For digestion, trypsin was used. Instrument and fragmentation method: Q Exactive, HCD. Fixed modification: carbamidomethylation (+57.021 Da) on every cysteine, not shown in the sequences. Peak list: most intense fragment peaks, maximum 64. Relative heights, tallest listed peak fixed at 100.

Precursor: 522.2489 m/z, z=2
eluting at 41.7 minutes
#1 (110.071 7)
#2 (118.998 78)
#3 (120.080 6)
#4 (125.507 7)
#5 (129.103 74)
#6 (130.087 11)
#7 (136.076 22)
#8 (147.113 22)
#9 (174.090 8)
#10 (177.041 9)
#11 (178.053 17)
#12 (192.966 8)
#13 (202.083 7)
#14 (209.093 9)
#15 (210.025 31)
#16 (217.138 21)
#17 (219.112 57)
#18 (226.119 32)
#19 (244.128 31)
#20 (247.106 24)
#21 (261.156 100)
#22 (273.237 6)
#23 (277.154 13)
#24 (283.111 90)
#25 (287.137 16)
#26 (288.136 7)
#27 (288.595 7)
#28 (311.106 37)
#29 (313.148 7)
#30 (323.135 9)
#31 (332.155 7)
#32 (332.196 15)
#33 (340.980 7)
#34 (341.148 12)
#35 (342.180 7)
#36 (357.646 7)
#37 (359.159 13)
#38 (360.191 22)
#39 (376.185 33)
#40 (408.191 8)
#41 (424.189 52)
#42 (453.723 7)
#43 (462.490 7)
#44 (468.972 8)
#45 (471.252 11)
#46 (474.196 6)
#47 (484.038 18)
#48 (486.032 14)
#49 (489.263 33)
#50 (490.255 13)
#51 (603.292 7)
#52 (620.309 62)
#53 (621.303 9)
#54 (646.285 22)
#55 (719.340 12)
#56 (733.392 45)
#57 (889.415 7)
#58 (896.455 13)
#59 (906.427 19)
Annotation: y1-H2O (129.103), y1-NH3 (130.087), imm(Y) (136.076), y1 (147.113), y2-NH3 (244.128), b2-CH4SO (247.106), y2 (261.156), YL internal (277.154), a2 (283.111), b2 (311.106), y3-NH3 (359.159), b3-CH4SO (360.191), y3 (376.185), b3 (424.189), y4-H2O (471.252), y4 (489.263), y5 (620.309), b6-CH4SO (719.340), y6 (733.392), y7 (896.455)
Best match: M(ox)YLMLDNK
Chance of being right: 99%
PTMs: oxidation on M1 | Chemical formula: C45H74N10O14S2 | Calculated mass: 1042.4827 Da | Explained intensity: 57% | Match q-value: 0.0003 | Organism: Homo sapiens